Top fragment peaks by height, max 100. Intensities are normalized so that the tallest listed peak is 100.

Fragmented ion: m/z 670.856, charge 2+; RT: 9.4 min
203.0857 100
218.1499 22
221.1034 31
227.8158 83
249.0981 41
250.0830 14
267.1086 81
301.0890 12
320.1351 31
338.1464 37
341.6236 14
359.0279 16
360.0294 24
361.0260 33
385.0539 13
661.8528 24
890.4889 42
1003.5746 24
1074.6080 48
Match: EHAITEESLLAK [90%]
Molecular formula: C58H97N15O21 | Matched intensity: 51% | Measured neutral mass: 1339.697 Da
Fragment annotation: 218.1499 is y2, 249.0981 is b2-18, 267.1086 is b2, 320.1351 is b3-18, 338.1464 is b3, 661.8528 is precursor-18(2+), 890.4889 is y8, 1003.5746 is y9, 1074.6080 is y10

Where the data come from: The proteins were cleaved with trypsin. The measurements were made on Orbitrap Exploris 240.